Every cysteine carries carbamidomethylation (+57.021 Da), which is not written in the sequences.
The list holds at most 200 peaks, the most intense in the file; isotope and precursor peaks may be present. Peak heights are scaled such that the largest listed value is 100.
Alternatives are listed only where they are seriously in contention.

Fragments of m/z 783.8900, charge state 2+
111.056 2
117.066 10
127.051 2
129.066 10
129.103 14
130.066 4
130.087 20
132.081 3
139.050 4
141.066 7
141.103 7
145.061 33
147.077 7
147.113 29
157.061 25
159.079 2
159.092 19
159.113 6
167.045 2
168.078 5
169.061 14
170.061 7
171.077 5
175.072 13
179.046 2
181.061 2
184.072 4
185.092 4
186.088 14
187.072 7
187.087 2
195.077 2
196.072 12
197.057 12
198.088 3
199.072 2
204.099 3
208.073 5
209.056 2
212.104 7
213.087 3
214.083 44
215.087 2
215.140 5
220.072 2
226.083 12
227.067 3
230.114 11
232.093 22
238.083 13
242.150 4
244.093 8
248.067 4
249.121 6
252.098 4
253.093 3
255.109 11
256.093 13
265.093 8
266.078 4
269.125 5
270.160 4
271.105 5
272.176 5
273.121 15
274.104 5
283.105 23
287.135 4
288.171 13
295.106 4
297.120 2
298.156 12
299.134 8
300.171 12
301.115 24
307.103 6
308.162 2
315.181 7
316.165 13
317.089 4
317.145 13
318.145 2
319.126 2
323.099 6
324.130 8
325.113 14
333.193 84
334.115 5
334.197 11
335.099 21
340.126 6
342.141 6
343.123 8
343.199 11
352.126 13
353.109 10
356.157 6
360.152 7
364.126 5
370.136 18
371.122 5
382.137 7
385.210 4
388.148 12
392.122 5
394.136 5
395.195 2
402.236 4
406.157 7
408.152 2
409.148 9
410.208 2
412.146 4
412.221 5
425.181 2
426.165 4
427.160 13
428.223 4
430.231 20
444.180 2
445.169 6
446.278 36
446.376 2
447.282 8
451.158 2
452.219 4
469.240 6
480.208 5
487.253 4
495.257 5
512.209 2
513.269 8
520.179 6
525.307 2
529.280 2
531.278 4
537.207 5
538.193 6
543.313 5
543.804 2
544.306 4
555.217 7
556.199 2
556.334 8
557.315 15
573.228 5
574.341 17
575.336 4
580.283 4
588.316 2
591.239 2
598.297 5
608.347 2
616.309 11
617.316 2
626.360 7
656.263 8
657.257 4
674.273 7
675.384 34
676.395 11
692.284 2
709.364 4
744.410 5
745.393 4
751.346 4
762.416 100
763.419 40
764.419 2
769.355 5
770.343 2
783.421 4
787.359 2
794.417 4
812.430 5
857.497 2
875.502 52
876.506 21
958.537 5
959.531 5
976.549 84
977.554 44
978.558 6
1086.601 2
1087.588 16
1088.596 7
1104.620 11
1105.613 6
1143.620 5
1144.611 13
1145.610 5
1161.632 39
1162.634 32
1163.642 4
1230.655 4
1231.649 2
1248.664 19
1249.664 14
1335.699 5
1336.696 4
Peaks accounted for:
- 147.113: y1
- 333.193: y2
- 446.278: y3
- 574.341: y4
- 675.384: y5
- 762.416: y6
- 875.502: y7
- 976.549: y8
- 1161.632: y10
- 1248.664: y11
- 1335.699: y12
- 145.061: b2
- 232.093: b3
- 319.126: b4
- 406.157: b5
- 591.239: b7
- 692.284: b8
- 129.103: y1-H2O
- 130.087: y1-NH3
- 315.181: y2-H2O
- 316.165: y2-NH3
- 557.315: y4-NH3
- 744.410: y6-H2O
- 745.393: y6-NH3
- 857.497: y7-H2O
- 958.537: y8-H2O
- 1086.601: y9-H2O
- 1087.588: y9-NH3
- 543.804: y9-H2O++
- 1143.620: y10-H2O
- 1144.611: y10-NH3
- 1230.655: y11-H2O
- 127.051: b2-H2O
- 214.083: b3-H2O
- 301.115: b4-H2O
- 388.148: b5-H2O
- 445.169: b6-H2O
- 573.228: b7-H2O
- 674.273: b8-H2O
- 787.359: b9-H2O
- 117.066: a2
- 204.099: a3
- 147.077: int(SS-CO)
- 157.061: int(SS-H2O)
- 175.072: int(SS)
- 186.088: int(GQ)
- 212.104: int(QT-H2O)
- 215.140: int(TL)
- 230.114: int(QT)
- 242.150: int(QL)
- 255.109: int(SGQ-H2O)
- 269.125: int(GQT-H2O)
- 272.176: int(LW-CO)
- 273.121: int(SGQ)
- 287.135: int(GQT)
- 299.134: int(STQ-H2O)
- 300.171: int(LW)
- 317.145: int(STQ)
- 343.199: int(QTL)
- 360.152: int(SSGQ)
- 430.231: int(QTLS)
- 529.280: int(TQLW)
- 159.092: imm. W
- 215.087: b3-H2O iso1
- 318.145: int(STQ) iso1
- 334.197: y2 iso1
- 447.282: y3 iso1
- 763.419: y6 iso1
- 764.419: y6 iso2
- 876.506: y7 iso1
- 977.554: y8 iso1
- 978.558: y8 iso2
- 1088.596: y9-NH3 iso1
- 1145.610: y10-NH3 iso1
- 1162.634: y10 iso1
- 1163.642: y10 iso2
- 1231.649: y11-H2O iso1
- 1249.664: y11 iso1
- 1336.696: y12 iso1
Top hit: SGSSSGQTLSTQLWK
Confidence in the match: 99%
Calculated monoisotopic mass: 1565.7686 Da
Matched intensity: 64%
Order not fixed by the main ion series: S1-G2, G6-Q7

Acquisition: The specimen is from Homo sapiens. The spectra were recorded with HCD fragmentation.